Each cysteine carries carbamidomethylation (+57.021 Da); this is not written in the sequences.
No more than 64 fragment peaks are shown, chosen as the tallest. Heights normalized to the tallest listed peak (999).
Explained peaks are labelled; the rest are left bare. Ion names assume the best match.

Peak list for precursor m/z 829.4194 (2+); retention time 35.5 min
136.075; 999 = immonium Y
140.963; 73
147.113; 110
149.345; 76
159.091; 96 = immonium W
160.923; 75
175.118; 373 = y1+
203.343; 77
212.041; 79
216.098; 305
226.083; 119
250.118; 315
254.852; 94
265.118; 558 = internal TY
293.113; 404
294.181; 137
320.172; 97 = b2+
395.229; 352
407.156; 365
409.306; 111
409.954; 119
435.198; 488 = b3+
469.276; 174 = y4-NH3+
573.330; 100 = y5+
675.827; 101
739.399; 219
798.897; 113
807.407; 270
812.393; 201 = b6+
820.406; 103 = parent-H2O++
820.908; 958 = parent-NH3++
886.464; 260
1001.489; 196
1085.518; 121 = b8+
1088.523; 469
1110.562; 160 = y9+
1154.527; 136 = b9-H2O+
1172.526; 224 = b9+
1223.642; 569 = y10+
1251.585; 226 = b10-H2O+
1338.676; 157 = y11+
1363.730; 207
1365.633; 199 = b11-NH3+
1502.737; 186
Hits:
1) RYDLTYWSSPITR, probability 99%
PTMs: none
Formula: C76H112N20O22
Calculated monoisotopic mass: 1656.8260 Da
Precursor error: -1.1 ppm
Bond coverage: 7 of 12
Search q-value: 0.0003
Source protein: T9SS sorting signal type C domain-containing protein (Fjoh_0803, A5FLT3)
Residues: 670-682
Residues the ladder does not order: R1-Y2, T5-Y6, W7-S8, P10-T12
Looks chimeric with: YENYSDFGSTVTFK [z=2] - 147.113 y1+, 293.113 b2+, 294.181 y2+, 395.229 y3+, 407.156 b3+, 739.399 y7+, 886.464 y8+, 1001.489 y9+, 1088.523 y10+

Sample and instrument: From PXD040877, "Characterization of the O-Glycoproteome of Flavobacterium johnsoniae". The sample analysed here came from Flavobacterium johnsoniae UW101. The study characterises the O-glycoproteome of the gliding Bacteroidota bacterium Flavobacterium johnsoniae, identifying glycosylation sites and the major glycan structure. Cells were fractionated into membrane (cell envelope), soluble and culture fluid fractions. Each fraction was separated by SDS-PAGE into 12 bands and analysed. Digestion: trypsin. Instrument of acquisition: Orbitrap Fusion Lumos.